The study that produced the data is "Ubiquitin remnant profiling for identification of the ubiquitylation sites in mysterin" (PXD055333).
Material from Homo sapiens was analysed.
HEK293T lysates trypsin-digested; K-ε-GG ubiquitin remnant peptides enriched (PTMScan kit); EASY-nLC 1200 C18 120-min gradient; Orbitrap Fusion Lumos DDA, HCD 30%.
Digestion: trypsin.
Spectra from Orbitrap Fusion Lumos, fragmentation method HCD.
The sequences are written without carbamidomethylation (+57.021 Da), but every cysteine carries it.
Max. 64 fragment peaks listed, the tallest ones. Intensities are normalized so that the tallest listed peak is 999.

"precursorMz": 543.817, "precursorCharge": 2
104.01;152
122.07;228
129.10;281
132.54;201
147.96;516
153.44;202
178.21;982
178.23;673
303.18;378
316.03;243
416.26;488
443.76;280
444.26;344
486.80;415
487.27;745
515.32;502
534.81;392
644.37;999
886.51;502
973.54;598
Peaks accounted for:
- y3, 303.18
- y4, 416.26
- y5, 515.32
- y6, 644.37
- y7, 886.51
- y7++, 443.76
- y8, 973.54
- y8++, 487.27
- precursor-H2O++, 534.81
Matches:
1. ISK(+114.04)EVLAGR - 99%
Modified residues: a diglycine remnant of ubiquitin on K3; Molecular formula: C46H83N15O15; Intensity explained: 54%; Protein's organism: Homo sapiens